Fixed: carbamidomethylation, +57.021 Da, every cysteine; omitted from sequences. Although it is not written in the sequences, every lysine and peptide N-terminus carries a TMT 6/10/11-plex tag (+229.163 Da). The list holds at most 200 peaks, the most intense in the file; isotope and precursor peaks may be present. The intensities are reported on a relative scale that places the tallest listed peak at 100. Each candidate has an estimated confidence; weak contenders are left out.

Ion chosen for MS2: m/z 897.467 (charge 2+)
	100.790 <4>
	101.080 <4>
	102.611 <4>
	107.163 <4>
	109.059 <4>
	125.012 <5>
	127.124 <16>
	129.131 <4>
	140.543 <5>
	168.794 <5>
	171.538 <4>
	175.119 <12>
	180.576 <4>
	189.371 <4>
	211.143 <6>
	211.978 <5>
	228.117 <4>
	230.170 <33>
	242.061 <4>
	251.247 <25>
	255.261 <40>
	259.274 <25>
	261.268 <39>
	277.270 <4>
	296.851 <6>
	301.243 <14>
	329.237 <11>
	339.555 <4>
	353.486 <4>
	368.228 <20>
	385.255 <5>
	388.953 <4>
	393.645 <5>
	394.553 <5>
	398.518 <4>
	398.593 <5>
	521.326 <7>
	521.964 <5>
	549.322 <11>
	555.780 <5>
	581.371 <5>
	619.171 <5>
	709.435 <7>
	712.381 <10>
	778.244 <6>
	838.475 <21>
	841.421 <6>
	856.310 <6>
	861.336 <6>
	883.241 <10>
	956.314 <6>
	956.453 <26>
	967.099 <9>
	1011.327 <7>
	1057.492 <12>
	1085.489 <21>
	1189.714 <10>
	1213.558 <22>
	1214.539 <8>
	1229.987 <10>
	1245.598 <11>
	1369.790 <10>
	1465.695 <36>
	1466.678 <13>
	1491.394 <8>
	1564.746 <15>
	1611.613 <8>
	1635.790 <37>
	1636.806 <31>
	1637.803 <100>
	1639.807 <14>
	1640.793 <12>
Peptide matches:
1. VGYYEDEQPVPLR [0.99]
Mods: only the fixed ones
Theoretical neutral mass: 1792.9199 Da
Taxon: Mytilus galloprovincialis
Observed mass: 1792.919 Da
Annotation:
127.12 tag reporter
129.13 tag reporter
175.12 y1
230.17 whole tag
301.24 a1
329.24 b1
368.23 y3-NH3
385.26 y3
521.33 a3
549.32 b3
581.37 y5
709.44 y6
712.38 b4
838.48 y7
841.42 b5
956.45 b6
1085.49 b7
1213.56 b8
1245.60 y10
1465.70 y12

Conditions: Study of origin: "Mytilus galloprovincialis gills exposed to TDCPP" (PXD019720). Organism(s): Mytilus galloprovincialis. Sample details: run type: fraction series; material: gills; mixed conditions: control, solvent control (acetone) and TDCPP 10 µg/L at 7 and 28 days; extract: high pH reversed-phase peptide fraction; fraction: fraction 2. Peptides were generated by digestion with trypsin. The measurements were made on LTQ Orbitrap Elite.